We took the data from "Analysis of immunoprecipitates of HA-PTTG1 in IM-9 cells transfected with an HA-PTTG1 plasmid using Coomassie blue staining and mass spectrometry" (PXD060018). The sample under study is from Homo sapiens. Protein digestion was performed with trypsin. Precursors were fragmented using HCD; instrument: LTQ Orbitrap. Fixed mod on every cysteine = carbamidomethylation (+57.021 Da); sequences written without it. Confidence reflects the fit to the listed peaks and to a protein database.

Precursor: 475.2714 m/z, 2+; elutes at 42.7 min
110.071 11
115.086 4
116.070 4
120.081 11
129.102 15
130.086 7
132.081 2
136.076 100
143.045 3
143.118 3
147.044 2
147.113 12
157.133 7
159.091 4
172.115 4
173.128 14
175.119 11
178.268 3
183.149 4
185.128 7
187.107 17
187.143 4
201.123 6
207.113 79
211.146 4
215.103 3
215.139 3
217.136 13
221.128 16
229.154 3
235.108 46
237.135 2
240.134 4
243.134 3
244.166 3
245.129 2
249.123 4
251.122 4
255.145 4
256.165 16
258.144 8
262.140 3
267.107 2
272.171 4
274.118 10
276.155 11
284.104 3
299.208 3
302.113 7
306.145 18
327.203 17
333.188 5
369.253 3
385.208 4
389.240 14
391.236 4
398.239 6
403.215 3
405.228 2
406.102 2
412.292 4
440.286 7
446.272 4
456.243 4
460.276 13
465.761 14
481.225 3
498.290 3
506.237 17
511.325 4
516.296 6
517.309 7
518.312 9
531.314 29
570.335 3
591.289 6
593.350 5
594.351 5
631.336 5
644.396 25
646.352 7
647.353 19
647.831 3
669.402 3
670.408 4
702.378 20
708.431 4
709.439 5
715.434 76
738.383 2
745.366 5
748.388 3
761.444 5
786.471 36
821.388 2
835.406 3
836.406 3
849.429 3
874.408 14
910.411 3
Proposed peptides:
* YAALAALEK (99%)
Formula: C44H72N10O13 | Calculated mass: 948.5280 Da | Matched intensity: 55% | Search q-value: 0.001 | Neutral mass: 948.528 Da | Peptide ends: one end was not made by the enzyme | Order taken from the database: none
Marked peaks: 129.102 [y1-H2O+]; 130.086 [y1-NH3+]; 136.076 [immonium Y]; 147.113 [y1+]; 157.133 [int(AL-CO)]; 185.128 [int(AL)]; 207.113 [a2+]; 215.139 [int(LE-CO)]; 235.108 [b2+]; 243.134 [int(LE)]; 256.165 [int(AAL)]; 258.144 [y2-H2O+]; 276.155 [y2+]; 306.145 [b3+]; 327.203 [int(AALA)]; 385.208 [int(AALE)]; 389.240 [y3+]; 460.276 [y4+]; 531.314 [y5+]; 644.396 [y6+]; 715.434 [y7+]; 786.471 [y8+]